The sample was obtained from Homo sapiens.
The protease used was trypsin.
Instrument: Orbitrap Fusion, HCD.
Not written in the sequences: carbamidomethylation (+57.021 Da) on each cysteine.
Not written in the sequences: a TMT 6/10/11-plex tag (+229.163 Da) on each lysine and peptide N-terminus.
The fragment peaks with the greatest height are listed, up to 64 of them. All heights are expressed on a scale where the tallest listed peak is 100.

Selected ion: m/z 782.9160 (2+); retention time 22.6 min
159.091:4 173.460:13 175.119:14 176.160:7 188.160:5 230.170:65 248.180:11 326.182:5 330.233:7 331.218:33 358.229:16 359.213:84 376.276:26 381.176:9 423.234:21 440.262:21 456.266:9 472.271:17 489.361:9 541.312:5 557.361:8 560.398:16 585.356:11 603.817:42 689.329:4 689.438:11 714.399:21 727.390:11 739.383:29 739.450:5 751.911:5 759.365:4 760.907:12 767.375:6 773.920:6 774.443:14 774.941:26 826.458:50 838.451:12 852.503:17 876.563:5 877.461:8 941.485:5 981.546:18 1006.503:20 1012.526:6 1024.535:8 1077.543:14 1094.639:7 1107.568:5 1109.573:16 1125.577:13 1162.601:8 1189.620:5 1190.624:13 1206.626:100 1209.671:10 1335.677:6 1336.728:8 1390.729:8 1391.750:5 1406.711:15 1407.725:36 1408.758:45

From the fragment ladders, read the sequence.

The precursor, m/z 782.9160 with charge state 2+, has neutral mass 1563.817 Da.

y-ion series, C-terminus onward, starting at 19.018 (water plus a proton):
y1 175.119: +156.101 = R
y? 440.262: +265.143 = a gap that this step does not resolve
y? 541.312: +101.050 = T
y? 727.390: +186.078 = W
y? 826.458: +99.068 = V
y? 941.485: +115.027 = D
y? 1012.526: +71.041 = A
y? 1109.573: +97.047 = P
y? 1206.626: +97.053 = P
Between the last y ion and the whole peptide (MH+): 358.20 = E with the terminal +229.16

Reading the b ions from the N-terminus, with a proton (1.007) as the start:
b1 359.213: +358.206 = E with the terminal +229.16
b2 456.266: +97.053 = P
b? 739.383: +283.117 = tentatively P + W, order unknown
b? 838.451: +99.068 = V
b? 1024.535: +186.084 = W
b? 1125.577: +101.042 = T
b? 1390.729: +265.152 = a gap that this step does not resolve
From the last b ion up to MH+ less water: 156.09 = R

These steps get as far as EPPADVWT(265.152 Da)R, leaving the gaps open.

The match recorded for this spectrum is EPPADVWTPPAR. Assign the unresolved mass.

PPA accounts for the 265.152 gap (calc. 265.143).
Its calculated mass is 1563.825 Da, and the precursor gives 1563.817.

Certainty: fairly confident
Peaks accounted for:
- immonium W, 159.09
- y1, 175.12
- tag ion, 230.17
- y3-NH3, 326.18
- a1, 331.22
- b1, 359.21
- internal PPAD, 381.18
- y4-NH3, 423.23
- y4, 440.26
- b2, 456.27
- y5, 541.31
- y11²⁺, 603.82
- y6, 727.39
- b5, 739.38
- precursor-H2O²⁺, 773.92
- y7, 826.46
- b6, 838.45
- y8, 941.49
- y9, 1012.53
- b7, 1024.54
- b8-H2O, 1107.57
- y10, 1109.57
- b8, 1125.58
- y11, 1206.63
- b11, 1390.73